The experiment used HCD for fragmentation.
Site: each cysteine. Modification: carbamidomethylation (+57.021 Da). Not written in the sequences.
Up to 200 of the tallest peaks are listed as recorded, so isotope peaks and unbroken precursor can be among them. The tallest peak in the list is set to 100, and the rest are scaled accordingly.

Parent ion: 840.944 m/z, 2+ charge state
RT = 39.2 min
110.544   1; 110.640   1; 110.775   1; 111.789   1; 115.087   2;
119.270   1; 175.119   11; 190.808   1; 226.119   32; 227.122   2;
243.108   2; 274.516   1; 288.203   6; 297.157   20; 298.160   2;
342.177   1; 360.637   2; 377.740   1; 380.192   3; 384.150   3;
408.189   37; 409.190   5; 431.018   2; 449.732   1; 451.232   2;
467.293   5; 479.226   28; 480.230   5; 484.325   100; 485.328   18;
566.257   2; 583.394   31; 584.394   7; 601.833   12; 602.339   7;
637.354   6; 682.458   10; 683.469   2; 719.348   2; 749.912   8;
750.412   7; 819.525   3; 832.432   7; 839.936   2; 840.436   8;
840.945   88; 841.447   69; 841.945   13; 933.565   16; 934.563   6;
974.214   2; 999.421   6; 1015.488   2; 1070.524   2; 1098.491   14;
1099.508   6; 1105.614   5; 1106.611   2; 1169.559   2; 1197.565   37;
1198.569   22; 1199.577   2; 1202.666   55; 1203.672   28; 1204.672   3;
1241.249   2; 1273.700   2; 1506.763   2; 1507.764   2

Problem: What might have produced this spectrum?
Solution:
* (-17.03)-QAPQAPGDNHVVPVLR: 0.99

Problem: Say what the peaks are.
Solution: 175.12 y1+; 226.12 PQ internal; 227.12 PQ internal isotope; 288.20 y2+; 297.16 APQ internal; 298.16 APQ internal isotope; 380.19 a4+; 384.15 PGDN internal; 408.19 b4+; 409.19 b4+ isotope; 451.23 a5+; 479.23 b5+; 480.23 b5+ isotope; 484.33 y4+; 485.33 y4+ isotope; 566.26 PQAPGD internal; 583.39 y5+; 584.39 y5+ isotope; 601.83 y11++; 602.34 y11++ isotope; 637.35 y12++; 682.46 y6+; 749.91 y14++; 750.41 y14++ isotope; 819.53 y7+; 832.43 parent-NH3++; 840.95 parent++; 841.45 parent++ isotope; 841.95 parent++ 2nd isotope; 933.57 y8+; 934.56 y8+ isotope; 999.42 b10+; 1098.49 b11+; 1105.61 y10+; 1106.61 y10+ isotope; 1197.57 b12+; 1198.57 b12+ isotope; 1199.58 b12+ 2nd isotope; 1202.67 y11+; 1203.67 y11+ isotope; 1204.67 y11+ 2nd isotope; 1273.70 y12+; 1506.76 b15+; 1507.76 b15+ isotope

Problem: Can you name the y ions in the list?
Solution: y1, y2, y4, y5, y6, y7, y8, y10, y11, y12 and y14.

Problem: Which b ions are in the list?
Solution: b4, b5, b10, b11, b12 and b15.

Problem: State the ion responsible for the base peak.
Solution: m/z 484.325 is assigned as y4+, that is, the last 4 residues (PVLR), charge 1+.

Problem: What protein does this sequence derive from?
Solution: Major vault protein (MVP, Q14764), residues 878 to 893.